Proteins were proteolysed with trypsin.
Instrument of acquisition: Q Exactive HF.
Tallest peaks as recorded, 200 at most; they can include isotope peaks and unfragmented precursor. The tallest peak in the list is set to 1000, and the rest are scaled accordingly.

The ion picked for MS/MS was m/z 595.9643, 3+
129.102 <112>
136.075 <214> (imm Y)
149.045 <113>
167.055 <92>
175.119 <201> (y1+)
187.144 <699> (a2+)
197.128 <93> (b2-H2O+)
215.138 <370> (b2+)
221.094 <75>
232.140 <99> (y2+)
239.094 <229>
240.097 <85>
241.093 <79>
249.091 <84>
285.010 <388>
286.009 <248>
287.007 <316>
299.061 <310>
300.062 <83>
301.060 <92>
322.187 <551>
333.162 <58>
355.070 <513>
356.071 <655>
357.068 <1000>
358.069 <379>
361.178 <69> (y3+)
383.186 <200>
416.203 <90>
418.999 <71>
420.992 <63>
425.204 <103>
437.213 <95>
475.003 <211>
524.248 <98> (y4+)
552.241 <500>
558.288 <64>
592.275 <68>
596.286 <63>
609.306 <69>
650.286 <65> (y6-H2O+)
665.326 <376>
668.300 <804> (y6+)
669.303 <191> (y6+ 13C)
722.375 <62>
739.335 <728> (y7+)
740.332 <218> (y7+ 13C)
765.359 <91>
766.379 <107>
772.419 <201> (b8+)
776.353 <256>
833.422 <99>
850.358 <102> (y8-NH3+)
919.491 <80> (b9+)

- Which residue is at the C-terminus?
  It is arginine (R).

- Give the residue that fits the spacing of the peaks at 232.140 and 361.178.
  A residue mass of 129.043, that of glutamate (E), matches the observed gap of 129.038.

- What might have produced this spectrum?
  TLIKDGGSFQAGSYEGR (high)

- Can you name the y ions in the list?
  y1, y2, y3, y4, y6 and y7.

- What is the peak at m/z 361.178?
  At m/z 361.178: y3+, corresponding to the last 3 residues (EGR), charge 1+.